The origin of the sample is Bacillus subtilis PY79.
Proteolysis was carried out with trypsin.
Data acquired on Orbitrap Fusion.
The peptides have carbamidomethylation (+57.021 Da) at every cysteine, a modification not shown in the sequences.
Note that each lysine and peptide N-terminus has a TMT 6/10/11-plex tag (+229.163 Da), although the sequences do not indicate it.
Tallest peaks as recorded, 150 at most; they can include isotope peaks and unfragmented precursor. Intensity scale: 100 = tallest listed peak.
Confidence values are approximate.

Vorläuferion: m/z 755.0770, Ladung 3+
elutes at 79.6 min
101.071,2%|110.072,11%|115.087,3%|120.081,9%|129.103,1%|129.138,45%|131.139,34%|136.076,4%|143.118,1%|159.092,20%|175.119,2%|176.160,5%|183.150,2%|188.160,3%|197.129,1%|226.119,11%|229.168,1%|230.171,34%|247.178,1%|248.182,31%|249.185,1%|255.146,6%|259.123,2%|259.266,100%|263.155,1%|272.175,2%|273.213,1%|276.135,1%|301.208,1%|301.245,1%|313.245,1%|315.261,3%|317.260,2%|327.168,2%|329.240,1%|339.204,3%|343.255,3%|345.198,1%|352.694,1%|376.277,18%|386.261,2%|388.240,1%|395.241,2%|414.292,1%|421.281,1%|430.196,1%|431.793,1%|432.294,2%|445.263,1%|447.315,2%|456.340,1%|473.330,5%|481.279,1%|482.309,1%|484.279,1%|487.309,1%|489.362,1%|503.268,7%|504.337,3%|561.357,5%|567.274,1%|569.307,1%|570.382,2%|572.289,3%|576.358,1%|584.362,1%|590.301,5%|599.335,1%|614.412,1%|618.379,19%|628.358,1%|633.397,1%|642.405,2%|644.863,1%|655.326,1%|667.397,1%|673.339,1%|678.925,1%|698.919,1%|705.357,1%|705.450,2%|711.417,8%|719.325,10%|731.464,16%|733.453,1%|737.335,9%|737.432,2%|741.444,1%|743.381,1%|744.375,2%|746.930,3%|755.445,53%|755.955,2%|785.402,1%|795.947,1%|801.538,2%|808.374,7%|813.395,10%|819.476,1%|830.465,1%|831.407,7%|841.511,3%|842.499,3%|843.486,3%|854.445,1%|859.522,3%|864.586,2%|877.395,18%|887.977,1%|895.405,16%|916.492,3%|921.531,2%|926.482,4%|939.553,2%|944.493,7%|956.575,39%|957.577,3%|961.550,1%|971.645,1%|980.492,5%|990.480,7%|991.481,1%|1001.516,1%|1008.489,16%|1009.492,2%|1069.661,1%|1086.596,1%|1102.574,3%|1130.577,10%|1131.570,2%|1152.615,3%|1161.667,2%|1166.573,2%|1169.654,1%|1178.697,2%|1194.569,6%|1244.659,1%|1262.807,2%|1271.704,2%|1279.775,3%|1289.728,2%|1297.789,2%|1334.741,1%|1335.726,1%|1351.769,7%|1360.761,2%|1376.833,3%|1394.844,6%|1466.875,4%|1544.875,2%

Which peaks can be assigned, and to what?
y1+	376.277
y2+	504.337
y3+	561.357
y4+	618.379
y5+	731.464
y6+	859.522
y7+	956.575
y8+	1069.661
b2+	388.240
b3+	503.268
b4+	590.301
b5+	737.335
b6+	808.374
b7+	895.405
b8+	1008.489
b9+	1194.569
y2-NH3+	487.309
y6-NH3+	842.499
y7-NH3+	939.553
b4-H2O+	572.289
b5-CH4SO+	673.339
b5-H2O+	719.325
b6-CH4SO+	744.375
b7-CH4SO+	831.407
b7-H2O+	877.395
b8-CH4SO+	944.493
b8-H2O+	990.480
b9-CH4SO+	1130.577
a8+	980.492
a9+	1166.573
internal IPQ	339.204
immonium Q	101.071
immonium W	159.092
cleaved tag	230.171
reporter	129.138
reporter	131.139
y7+ isotope	957.577
b8-H2O+ isotope	991.481
b8+ isotope	1009.492

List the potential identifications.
{"SADSM(+15.99)ASLWIPQLGGQK": "99%"}

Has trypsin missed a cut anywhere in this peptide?
None were missed.

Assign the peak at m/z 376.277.
At m/z 376.277: y1+, corresponding to the last residue (K), charge 1+.